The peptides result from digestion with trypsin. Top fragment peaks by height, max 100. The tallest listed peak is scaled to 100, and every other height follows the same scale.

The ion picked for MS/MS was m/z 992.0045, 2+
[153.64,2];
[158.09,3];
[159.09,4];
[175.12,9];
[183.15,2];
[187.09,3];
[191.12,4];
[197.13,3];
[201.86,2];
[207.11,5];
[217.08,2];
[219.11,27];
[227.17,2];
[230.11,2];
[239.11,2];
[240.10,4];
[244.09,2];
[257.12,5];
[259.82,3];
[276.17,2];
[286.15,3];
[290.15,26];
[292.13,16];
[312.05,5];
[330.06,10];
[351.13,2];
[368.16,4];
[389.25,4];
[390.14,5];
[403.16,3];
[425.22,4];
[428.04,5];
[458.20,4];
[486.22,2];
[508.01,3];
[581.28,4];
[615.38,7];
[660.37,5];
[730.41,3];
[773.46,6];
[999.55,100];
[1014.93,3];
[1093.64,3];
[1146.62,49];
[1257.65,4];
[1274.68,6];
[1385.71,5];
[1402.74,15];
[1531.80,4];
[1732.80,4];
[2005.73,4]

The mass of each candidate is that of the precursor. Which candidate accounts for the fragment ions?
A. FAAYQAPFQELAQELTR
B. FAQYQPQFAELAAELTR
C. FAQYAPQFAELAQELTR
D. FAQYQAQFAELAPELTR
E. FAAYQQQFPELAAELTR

E, which is FAAYQQQFPELAAELTR.

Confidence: very strong, 99%
Marked peaks: 175.12 y1, 276.17 y2, 389.25 y3, 660.37 y6, 773.46 y7, 999.55 y9, 1146.62 y10, 1274.68 y11, 1402.74 y12, 219.11 b2, 290.15 b3, 581.28 b5, 158.09 y1-NH3, 1257.65 y11-NH3, 1385.71 y12-NH3, 191.12 a2, 257.12 internal QQ, 292.13 internal YQ